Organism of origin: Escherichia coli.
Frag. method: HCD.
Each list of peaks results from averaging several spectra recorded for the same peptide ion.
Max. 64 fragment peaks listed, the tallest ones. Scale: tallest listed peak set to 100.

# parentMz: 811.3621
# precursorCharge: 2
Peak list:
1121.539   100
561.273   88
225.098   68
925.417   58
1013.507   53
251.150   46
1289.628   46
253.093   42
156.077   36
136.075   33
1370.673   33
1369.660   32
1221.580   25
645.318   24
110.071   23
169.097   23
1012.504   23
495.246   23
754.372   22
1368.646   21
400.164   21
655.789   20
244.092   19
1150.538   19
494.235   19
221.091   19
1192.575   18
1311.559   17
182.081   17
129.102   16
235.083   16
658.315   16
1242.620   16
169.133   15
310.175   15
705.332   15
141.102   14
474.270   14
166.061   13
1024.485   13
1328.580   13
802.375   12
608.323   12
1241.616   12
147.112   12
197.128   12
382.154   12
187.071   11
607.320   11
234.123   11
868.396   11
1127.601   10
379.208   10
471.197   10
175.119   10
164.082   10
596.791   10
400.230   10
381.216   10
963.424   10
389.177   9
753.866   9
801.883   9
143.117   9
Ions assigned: y1+ +K 147.112 | y2+ +Y 310.175 | y3+ +A 381.216 | y11+ 1369.660 | y12++ +H 753.866 | b2+ +N(deam)H 253.093 | b3+ +F 400.164 | b4+ +A 471.197 | b8+ 963.424 | y1-H2O+ 129.102 | b2-H2O+ 235.083 | b3-H2O+ 382.154 | a2+ 225.098 | precursor-H2O++ 802.375 | Imm-H 110.071 | Imm-Y 136.075 | y11+ isotope 1370.673
Call: N(deam)HFASEYIYN(deam)AYK
Assignment confidence: 99%
Mods: deamidation on N1 and deamidation on N10; Matched intensity: 27%; Cleavages seen: 8 of 12; Source protein: Bifunctional aldehyde-alcohol dehydrogenase AdhE (adhE, P0A9Q7); Protein positions: 69-81; Protein's organism: Escherichia coli; Order not shown by the fragments: S5-I8, Y9-N10